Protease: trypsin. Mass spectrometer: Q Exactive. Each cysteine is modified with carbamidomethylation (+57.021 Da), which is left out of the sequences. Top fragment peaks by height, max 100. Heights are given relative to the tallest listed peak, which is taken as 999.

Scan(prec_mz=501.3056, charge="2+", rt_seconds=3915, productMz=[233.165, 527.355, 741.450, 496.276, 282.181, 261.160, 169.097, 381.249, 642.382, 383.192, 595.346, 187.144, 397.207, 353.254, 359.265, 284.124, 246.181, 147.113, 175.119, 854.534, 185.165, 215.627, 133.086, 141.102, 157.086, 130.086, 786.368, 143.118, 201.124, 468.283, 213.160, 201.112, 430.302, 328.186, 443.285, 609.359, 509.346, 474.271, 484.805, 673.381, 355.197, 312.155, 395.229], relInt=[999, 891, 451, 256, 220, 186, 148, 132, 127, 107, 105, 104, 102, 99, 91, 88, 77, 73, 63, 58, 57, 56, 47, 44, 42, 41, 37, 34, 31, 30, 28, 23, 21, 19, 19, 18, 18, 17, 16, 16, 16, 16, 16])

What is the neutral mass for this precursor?
1000.597 Da, from (m/z − 1.00728) × 2.

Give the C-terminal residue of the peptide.
K (lysine).

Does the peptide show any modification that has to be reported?
None.

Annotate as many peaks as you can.
147.113 (y1 +K); 246.181 (y2 +V); 359.265 (y3 +L); 430.302 (y4 +A); 527.355 (y5 +P); 642.382 (y6 +D); 741.450 (y7 +V); 854.534 (y8 +I); 261.160 (b2 +FI); 130.086 (y1-NH3); 233.165 (a2); 141.102 (internal PA-CO); 169.097 (internal PA); 185.165 (internal IV-CO); 213.160 (internal IV); 282.181 (internal PAL); 284.124 (internal DPA); 312.155 (internal VDP); 328.186 (internal IVD); 381.249 (internal PALV); 383.192 (internal VDPA); 397.207 (internal DPAL)

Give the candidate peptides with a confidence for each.
#1 FIVDPALVK: high, 99%